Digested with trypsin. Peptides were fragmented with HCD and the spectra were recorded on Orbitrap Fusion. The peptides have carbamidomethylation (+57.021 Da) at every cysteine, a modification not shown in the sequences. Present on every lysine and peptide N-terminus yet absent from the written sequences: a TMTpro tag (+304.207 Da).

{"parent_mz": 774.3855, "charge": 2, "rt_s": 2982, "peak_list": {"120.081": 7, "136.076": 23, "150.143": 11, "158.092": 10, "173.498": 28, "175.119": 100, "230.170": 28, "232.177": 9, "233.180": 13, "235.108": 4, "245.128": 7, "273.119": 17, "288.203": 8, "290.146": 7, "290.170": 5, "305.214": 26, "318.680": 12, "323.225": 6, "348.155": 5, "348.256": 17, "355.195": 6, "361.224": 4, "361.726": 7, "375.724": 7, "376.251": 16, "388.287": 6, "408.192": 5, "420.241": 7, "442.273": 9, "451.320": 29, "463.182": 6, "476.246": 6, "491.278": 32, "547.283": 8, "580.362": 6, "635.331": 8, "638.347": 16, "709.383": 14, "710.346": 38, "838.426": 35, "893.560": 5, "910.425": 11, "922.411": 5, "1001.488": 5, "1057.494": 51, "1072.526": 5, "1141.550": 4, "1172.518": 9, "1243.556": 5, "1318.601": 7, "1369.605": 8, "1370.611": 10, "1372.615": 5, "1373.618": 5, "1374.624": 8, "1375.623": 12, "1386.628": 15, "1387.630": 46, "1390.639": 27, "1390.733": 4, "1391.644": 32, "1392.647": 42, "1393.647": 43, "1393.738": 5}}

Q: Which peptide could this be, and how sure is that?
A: ADFAEYASVDR, probability 99%

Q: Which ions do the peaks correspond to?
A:
mz,ion
175.119,y1
290.146,y2
476.246,y4
547.283,y5
710.346,y6
910.425,y8
1057.494,y9
1172.518,y10
376.251,b1
491.278,b2
638.347,b3
709.383,b4
838.426,b5
1001.488,b6
1072.526,b7
158.092,y1-NH3
273.119,y2-NH3
1141.550,b8-H2O
348.256,a1
235.108,internal YA
348.155,internal FAE
463.182,internal DFAE
120.081,F immonium
136.076,Y immonium
305.214,tag ion

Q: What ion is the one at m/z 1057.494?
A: m/z 1057.494, ion y9, the last 9 residues (FAEYASVDR), charge 1+.

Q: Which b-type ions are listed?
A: b1, b2, b3, b4, b5, b6 and b7.

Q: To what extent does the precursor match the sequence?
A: Since the calculated m/z is 774.3867, the error works out to -1.5 ppm.